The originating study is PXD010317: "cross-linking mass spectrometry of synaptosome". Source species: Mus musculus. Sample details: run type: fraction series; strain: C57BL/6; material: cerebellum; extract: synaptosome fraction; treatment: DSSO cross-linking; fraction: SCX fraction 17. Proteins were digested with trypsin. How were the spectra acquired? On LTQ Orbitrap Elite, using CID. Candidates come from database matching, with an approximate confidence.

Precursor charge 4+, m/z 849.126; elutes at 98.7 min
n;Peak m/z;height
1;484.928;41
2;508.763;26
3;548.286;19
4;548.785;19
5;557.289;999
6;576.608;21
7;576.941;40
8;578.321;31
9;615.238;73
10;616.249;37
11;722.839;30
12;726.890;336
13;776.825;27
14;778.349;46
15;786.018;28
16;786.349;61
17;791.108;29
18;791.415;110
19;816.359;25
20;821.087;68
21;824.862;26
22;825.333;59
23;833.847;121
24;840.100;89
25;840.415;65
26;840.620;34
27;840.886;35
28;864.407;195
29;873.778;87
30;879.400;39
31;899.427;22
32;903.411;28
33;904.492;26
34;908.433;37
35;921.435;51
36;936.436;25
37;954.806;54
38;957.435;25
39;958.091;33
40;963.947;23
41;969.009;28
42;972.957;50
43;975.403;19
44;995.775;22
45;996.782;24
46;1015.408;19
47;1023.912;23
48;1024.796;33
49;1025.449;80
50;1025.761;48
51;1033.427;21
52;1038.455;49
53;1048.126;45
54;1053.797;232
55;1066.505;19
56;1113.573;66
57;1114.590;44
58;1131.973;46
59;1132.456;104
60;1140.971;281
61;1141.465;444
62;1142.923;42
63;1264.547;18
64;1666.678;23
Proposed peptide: SFSSDYTHLPEC[Carbamidomethyl]QNPWDTDPPTYHTIER, probability 90%
Share of listed intensity explained: 63%
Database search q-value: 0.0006
Organism: Mus musculus
Order not fixed by the main ion series: S1-F2, Y6-L9, P10-E11, C12-Q13, P15-W16, D17-D19, P21-R28
Peak annotations: 508.763 -> y8++; 548.286 -> y9-H2O++; 548.785 -> y9-H2O++ 13C; 557.289 -> y9++; 576.608 -> y14+++; 576.941 -> y14+++ 13C; 615.238 -> internal-PWDTD; 722.839 -> y12++; 776.825 -> b13++; 786.018 -> y19+++; 786.349 -> y19+++ 13C; 825.333 -> b14-NH3++; 833.847 -> b14++; 864.407 -> y14++; 921.435 -> y15++; 957.435 -> y23+++; 975.403 -> b16++; 995.775 -> y24+++; 1023.912 -> b17-H2O++; 1024.796 -> y25+++; 1038.455 -> b9; 1053.797 -> y26+++; 1113.573 -> y9; 1132.456 -> b19-NH3++; 1140.971 -> b19++; 1141.465 -> b19++ 13C; 1264.547 -> b11; 1666.678 -> b14